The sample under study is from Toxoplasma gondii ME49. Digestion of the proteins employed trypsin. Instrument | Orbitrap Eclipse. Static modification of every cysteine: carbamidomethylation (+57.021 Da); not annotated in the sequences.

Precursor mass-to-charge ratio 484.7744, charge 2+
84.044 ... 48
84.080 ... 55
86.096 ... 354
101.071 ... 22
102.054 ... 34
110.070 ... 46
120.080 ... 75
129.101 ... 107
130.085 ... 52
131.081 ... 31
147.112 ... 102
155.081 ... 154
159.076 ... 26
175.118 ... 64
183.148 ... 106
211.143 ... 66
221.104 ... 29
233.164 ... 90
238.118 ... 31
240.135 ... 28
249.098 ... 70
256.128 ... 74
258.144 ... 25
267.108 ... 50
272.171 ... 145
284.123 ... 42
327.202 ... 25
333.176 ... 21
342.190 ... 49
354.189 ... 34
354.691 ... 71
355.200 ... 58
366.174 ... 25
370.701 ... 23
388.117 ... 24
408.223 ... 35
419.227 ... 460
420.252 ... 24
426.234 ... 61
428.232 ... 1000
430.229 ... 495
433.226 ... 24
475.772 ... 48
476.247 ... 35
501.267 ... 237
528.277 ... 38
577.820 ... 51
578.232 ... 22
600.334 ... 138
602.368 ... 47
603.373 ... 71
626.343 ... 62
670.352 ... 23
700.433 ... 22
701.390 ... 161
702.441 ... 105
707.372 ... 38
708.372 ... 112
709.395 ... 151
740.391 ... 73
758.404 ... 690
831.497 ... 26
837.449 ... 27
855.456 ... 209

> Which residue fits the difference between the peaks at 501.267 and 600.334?
gap=99.067; residue=valine (V); residue mass=99.068

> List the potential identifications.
{"LPGTVAPGEK": "99%"}

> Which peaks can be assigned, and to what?
* 147.112 = y1
* 333.176 = y3
* 430.229 = y4
* 501.267 = y5
* 600.334 = y6
* 758.404 = y8
* 855.456 = y9
* 428.232 = y9^2
* 211.143 = b2
* 129.101 = y1-H2O
* 130.085 = y1-NH3
* 258.144 = y2-H2O
* 342.190 = y7-H2O^2
* 740.391 = y8-H2O
* 370.701 = y8-H2O^2
* 837.449 = y9-H2O
* 419.227 = y9-H2O^2
* 183.148 = a2
* 475.772 = p-H2O^2
* 131.081 = GT-CO internal
* 155.081 = PG internal
* 159.076 = GT internal
* 238.118 = PGT-H2O internal
* 256.128 = PGT internal
* 284.123 = PGE internal
* 355.200 = PGTV internal
* 426.234 = PGTVA internal
* 84.044 = E-H2O immonium
* 84.080 = K-NH3 immonium
* 86.096 = L/I immonium
* 102.054 = E immonium

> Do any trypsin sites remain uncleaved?
The peptide contains none.

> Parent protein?
Not1 N-terminal domain, CCR4-Not complex component protein (TGME49_233020, A0A125YXV6), residues 294 to 303.

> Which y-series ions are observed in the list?
y1, y3, y4, y5, y6, y8 and y9.

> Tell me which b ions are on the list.
b2.